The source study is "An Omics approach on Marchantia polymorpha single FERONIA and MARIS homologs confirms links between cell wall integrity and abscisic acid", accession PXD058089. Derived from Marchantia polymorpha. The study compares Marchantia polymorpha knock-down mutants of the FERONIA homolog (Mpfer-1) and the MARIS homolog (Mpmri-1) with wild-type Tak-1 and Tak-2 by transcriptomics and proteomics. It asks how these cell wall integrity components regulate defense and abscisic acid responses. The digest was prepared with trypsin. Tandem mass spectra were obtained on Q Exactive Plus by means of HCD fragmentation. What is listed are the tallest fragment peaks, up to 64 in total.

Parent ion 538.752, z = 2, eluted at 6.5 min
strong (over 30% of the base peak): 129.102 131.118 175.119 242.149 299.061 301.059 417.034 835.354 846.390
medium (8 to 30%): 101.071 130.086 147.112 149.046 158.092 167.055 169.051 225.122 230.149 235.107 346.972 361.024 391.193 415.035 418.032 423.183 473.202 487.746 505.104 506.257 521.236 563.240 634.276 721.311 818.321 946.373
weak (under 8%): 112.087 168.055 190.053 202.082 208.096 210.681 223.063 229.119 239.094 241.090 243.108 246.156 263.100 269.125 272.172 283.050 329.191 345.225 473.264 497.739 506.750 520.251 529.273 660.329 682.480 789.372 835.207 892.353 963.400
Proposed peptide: LQNSAGDSER
How sure: 99%
Share of listed intensity explained: 37% | Neutral mass: 1075.489 Da | Stretches of unproven order: G6-D7, S8-E9
Peak assignments: imm Q (101.07); imm R-NH3 (112.09); y1-NH3 (158.09); y1 (175.12); b2-NH3 (225.12); b2 (242.15); y3 (391.19); y9-H2O^2 (473.20); y5 (563.24); y6 (634.28); y7 (721.31); y8-NH3 (818.32); y8 (835.35); y9-NH3 (946.37); y9 (963.40)